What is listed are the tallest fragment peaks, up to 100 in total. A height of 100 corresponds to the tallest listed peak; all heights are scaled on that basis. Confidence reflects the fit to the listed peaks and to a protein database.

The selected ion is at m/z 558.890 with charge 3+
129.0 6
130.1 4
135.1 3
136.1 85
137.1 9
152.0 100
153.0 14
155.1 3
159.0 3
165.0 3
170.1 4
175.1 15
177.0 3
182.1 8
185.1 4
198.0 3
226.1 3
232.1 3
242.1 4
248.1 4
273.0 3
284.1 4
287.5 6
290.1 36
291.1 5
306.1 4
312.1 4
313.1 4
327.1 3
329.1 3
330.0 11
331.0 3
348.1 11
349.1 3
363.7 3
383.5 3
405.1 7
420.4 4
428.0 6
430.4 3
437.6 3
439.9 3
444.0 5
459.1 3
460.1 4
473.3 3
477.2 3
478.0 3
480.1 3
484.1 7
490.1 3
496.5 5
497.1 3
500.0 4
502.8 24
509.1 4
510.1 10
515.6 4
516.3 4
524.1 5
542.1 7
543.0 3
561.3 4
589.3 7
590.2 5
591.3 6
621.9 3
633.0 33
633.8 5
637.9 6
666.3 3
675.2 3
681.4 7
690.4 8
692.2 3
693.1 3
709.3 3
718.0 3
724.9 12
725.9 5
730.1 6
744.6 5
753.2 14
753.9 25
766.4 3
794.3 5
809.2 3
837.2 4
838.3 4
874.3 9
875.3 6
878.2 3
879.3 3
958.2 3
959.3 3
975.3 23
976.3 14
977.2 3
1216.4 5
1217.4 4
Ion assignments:
y1	175.1
y2	290.1
y3	405.1
y4	591.3
y7	874.3
y7²⁺	437.6
y9²⁺	589.3
y10²⁺	633.0
y11²⁺	690.4
b2	129.0
y12-H3PO4²⁺	724.9
y13-H3PO4²⁺	753.2
y13-H3PO4³⁺	502.8
b3-H3PO4	198.0
b5-H2O	480.1
imm. W	159.0
y7 M+1	875.3
Candidate: AGS[Phospho]DSFRPGEWDDR
Confidence: likely
Alternative assignments: AGSDS[Phospho]FRPGEWDDR - unlikely
Positional isomers that this scan does not fully resolve.
Taxon: Mus musculus; Precursor neutral mass: 1673.648 Da

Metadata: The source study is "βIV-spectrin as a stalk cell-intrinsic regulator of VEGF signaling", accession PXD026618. The sample is from Mus musculus. Sample details: material: endothelial cells; extract: phosphopeptide enrichment, TiO2. Instrument | Orbitrap Fusion Lumos. Low-resolution MS/MS; allow 0.5 m/z on fragment masses.